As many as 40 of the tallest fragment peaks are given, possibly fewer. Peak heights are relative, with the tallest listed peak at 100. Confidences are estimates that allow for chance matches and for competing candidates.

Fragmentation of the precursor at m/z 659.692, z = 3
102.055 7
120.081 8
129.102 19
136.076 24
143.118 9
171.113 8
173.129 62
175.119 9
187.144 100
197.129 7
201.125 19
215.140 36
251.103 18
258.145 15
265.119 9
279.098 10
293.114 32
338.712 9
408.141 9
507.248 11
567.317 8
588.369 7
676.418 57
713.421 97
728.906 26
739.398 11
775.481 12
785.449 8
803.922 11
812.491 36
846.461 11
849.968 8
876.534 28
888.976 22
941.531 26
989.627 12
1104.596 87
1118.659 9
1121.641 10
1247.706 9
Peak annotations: 175.119 is y1 | 676.418 is y5 | 338.712 is y5^2 | 775.481 is y6 | 876.534 is y7 | 989.627 is y8 | 1118.659 is y9 | 1247.706 is y10 | 739.398 is y12^2 | 803.922 is y13^2 | 888.976 is y15^2 | 201.125 is b2 | 258.145 is b3 | 173.129 is a2 | 102.055 is imm. E | 136.076 is imm. Y
Possible identities:
1) SLGLETEEEITVPIYKR [0.99]
Modified residues: none | Monoisotopic mass: 1976.0466 Da | Cleavages seen: 11 of 16 | Source protein: CBS domain-containing protein (MMP0052, Q6M165) | Residues: 73-89 | Species: Methanococcus maripaludis | Precursor neutral mass: 1976.054 Da
Apparently also in the isolation window: TIYEVPLNLEK, 2+, precursor 659.87. Ions: 215.140 is b2 | 507.248 is b4 | 713.421 is y6 | 812.491 is y7 | 941.531 is y8 | 1104.596 is y9

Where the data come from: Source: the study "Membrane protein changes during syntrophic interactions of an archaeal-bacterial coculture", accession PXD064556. Species in the dataset: Nitratidesulfovibrio vulgaris str. Hildenborough and Methanococcus maripaludis S2. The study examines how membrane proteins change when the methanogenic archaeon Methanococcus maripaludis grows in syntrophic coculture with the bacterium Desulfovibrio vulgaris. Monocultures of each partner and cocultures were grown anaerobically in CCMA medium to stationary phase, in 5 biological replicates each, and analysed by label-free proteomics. Recorded for this sample: treatment: monoculture; material: whole cells; medium: CCMA medium, anaerobic, 37 °C; time: stationary phase. Enzyme: trypsin. Fragmentation was carried out by HCD, with Orbitrap Exploris 480 as the instrument.